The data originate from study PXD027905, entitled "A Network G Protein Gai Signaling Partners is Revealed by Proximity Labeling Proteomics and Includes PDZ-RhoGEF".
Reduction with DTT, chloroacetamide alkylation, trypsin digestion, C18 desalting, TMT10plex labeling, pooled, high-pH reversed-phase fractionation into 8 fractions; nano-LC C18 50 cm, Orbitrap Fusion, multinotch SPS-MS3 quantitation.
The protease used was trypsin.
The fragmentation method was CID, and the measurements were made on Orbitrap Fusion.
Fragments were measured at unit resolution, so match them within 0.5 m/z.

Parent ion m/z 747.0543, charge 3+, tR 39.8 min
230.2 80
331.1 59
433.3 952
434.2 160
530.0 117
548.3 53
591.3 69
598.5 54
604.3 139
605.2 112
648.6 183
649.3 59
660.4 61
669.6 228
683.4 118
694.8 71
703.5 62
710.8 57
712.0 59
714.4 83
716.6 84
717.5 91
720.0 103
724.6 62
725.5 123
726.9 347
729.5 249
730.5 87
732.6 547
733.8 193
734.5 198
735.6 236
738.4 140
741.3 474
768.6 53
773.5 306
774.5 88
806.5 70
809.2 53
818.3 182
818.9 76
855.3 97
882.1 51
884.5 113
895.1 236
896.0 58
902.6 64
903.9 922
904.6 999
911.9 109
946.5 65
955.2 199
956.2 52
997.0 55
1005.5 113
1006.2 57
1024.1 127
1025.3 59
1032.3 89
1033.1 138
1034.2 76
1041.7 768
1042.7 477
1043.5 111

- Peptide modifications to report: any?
  Yes, it bears a TMT 6/10/11-plex tag on the N-terminus and a TMT 6/10/11-plex tag on K17.

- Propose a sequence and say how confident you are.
  * [TMT6plex]-TSGETTHTHREPAGDGK[TMT6plex] - 99%

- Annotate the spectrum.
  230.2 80 ?
331.1 59 b1
433.3 952 y2
434.2 160 y2+i
530.0 117 y8^2
548.3 53 y3
591.3 69 b9^2
598.5 54 y9^2
604.3 139 b4
605.2 112 ?
648.6 183 ?
649.3 59 ?
660.4 61 b10-H2O^2
669.6 228 b10^2
683.4 118 ?
694.8 71 ?
703.5 62 ?
710.8 57 ?
712.0 59 ?
714.4 83 ?
716.6 84 ?
717.5 91 y11^2
720.0 103 ?
724.6 62 ?
725.5 123 ?
726.9 347 ?
729.5 249 ?
730.5 87 ?
732.6 547 ?
733.8 193 ?
734.5 198 ?
735.6 236 ?
738.4 140 ?
741.3 474 prec-H2O^3
768.6 53 ?
773.5 306 y6
774.5 88 y6+i
806.5 70 b6
809.2 53 ?
818.3 182 y13^2 or b13^2
818.9 76 ?
855.3 97 ?
882.1 51 ?
884.5 113 y7-H2O
895.1 236 b15-H2O^2
896.0 58 ?
902.6 64 ?
903.9 922 b15^2
904.6 999 ?
911.9 109 y15^2
946.5 65 ?
955.2 199 y16^2
956.2 52 ?
997.0 55 ?
1005.5 113 ?
1006.2 57 ?
1024.1 127 ?
1025.3 59 ?
1032.3 89 ?
1033.1 138 ?
1034.2 76 ?
1041.7 768 ?
1042.7 477 ?
1043.5 111 ?